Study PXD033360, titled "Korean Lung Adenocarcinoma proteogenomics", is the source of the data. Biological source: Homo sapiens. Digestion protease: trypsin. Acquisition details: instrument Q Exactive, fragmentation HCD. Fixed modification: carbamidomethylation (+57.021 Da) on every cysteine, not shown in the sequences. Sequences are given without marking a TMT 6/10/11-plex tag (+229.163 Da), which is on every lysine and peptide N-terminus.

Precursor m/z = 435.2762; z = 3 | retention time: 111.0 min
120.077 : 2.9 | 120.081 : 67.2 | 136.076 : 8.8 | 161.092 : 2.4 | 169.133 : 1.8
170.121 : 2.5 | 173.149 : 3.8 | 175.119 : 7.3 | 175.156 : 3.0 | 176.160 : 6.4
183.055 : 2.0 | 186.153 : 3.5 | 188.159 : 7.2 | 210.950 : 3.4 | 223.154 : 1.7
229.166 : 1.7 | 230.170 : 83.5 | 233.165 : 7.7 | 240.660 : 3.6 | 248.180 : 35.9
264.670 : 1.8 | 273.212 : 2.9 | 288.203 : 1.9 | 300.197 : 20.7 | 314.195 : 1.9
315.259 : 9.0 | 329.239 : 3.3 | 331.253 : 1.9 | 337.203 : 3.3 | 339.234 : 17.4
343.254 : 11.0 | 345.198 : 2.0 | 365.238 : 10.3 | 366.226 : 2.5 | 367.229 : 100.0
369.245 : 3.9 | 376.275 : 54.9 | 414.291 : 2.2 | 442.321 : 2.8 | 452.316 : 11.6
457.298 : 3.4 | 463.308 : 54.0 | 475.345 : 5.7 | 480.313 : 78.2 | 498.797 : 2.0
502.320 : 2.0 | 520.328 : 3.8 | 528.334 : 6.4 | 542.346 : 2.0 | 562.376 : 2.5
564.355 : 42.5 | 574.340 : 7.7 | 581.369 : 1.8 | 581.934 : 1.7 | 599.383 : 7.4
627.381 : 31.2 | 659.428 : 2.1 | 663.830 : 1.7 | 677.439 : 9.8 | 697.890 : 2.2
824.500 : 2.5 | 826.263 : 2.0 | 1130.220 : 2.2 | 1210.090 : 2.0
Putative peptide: HLFLTSK, likely
Neutral mass: 1302.807 Da
Assignments:
120.077 : 2.9 <unassigned> | 120.081 : 67.2 <imm F> | 136.076 : 8.8 <unassigned> | 161.092 : 2.4 <unassigned> | 169.133 : 1.8 <unassigned>
170.121 : 2.5 <unassigned> | 173.149 : 3.8 <unassigned> | 175.119 : 7.3 <unassigned> | 175.156 : 3.0 <unassigned> | 176.160 : 6.4 <unassigned>
183.055 : 2.0 <unassigned> | 186.153 : 3.5 <unassigned> | 188.159 : 7.2 <unassigned> | 210.950 : 3.4 <unassigned> | 223.154 : 1.7 <y2-H2O²⁺>
229.166 : 1.7 <unassigned> | 230.170 : 83.5 <intact tag> | 233.165 : 7.7 <unassigned> | 240.660 : 3.6 <b2²⁺> | 248.180 : 35.9 <unassigned>
264.670 : 1.8 <unassigned> | 273.212 : 2.9 <unassigned> | 288.203 : 1.9 <unassigned> | 300.197 : 20.7 <unassigned> | 314.195 : 1.9 <b3²⁺>
315.259 : 9.0 <unassigned> | 329.239 : 3.3 <unassigned> | 331.253 : 1.9 <unassigned> | 337.203 : 3.3 <unassigned> | 339.234 : 17.4 <a1>
343.254 : 11.0 <unassigned> | 345.198 : 2.0 <unassigned> | 365.238 : 10.3 <unassigned> | 366.226 : 2.5 <unassigned> | 367.229 : 100.0 <b1>
369.245 : 3.9 <unassigned> | 376.275 : 54.9 <y1> | 414.291 : 2.2 <unassigned> | 442.321 : 2.8 <unassigned> | 452.316 : 11.6 <a2>
457.298 : 3.4 <unassigned> | 463.308 : 54.0 <y2> | 475.345 : 5.7 <unassigned> | 480.313 : 78.2 <b2> | 498.797 : 2.0 <unassigned>
502.320 : 2.0 <unassigned> | 520.328 : 3.8 <unassigned> | 528.334 : 6.4 <unassigned> | 542.346 : 2.0 <unassigned> | 562.376 : 2.5 <unassigned>
564.355 : 42.5 <y3> | 574.340 : 7.7 <unassigned> | 581.369 : 1.8 <unassigned> | 581.934 : 1.7 <unassigned> | 599.383 : 7.4 <a3>
627.381 : 31.2 <b3> | 659.428 : 2.1 <y4-H2O> | 663.830 : 1.7 <unassigned> | 677.439 : 9.8 <y4> | 697.890 : 2.2 <unassigned>
824.500 : 2.5 <y5> | 826.263 : 2.0 <unassigned> | 1130.220 : 2.2 <unassigned> | 1210.090 : 2.0 <unassigned>